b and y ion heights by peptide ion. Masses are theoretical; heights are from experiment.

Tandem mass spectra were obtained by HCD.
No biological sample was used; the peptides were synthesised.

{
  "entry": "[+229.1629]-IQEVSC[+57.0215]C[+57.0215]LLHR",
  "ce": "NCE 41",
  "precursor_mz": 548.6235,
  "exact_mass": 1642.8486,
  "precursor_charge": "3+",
  "mz_values": [156.593, 175.119, 312.178, 343.254, 425.262, 471.313, 538.346, 600.355, 698.377, 699.424, 786.456, 858.407, 945.439, 1044.508, 1106.517],
  "intensity_values": [3, 43, 26, 33, 26, 59, 19, 100, 29, 23, 12, 16, 30, 1, 3],
  "label": ["y2(2+)", "y1", "y2", "b1", "y3", "b2", "y4", "b3", "y5", "b4", "b5", "y6", "y7", "y8", "b7"]
}

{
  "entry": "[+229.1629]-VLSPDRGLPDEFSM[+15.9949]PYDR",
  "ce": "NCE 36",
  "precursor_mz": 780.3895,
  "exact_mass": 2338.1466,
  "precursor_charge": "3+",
  "mz_values": [175.119, 290.146, 329.239, 442.323, 449.271, 453.209, 477.782, 529.355, 534.324, 550.262, 582.851, 636.764, 640.364, 697.297, 704.885, 741.434, 778.420, 784.329, 799.867, 821.936, 895.453, 905.907, 931.398, 949.423, 1005.965, 1067.641, 1083.025, 1175.467, 1272.520, 1279.721, 1408.763],
  "intensity_values": [87, 5, 34, 20, 19, 1, 10, 30, 16, 22, 3, 2, 100, 2, 36, 29, 15, 3, 5, 34, 9, 1, 3, 2, 5, 3, 5, 2, 8, 2, 2],
  "label": ["y1", "y2", "b1", "b2", "b6(2+)", "y3", "b7(2+)", "b3", "b8(2+)", "y4", "b9(2+)", "y10(2+)", "b10(2+)", "y5", "b11(2+)", "b5", "b12(2+)", "y6", "y13(2+)", "b13(2+)", "b14(2+)", "y15(2+)", "y7", "y16(2+)", "y17(2+)", "b8", "b17(2+)", "y9", "y10", "b10", "b11"]
}

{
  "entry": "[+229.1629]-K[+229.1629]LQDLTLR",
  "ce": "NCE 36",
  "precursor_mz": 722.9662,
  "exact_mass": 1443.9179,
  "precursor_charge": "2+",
  "mz_values": [175.119, 288.203, 389.251, 472.302, 502.335, 528.845, 579.368, 587.428, 617.362, 635.910, 700.512, 745.420, 828.571, 858.504, 943.598, 1056.682, 1157.729, 1270.813],
  "intensity_values": [55, 5, 5, 44, 100, 15, 28, 22, 5, 14, 6, 5, 8, 13, 78, 9, 12, 24],
  "label": ["y1", "y2", "y3", "b4(2+)", "y4", "b5(2+)", "b6(2+)", "b1", "y5", "b7(2+)", "b2", "y6", "b3", "y7", "b4", "b5", "b6", "b7"]
}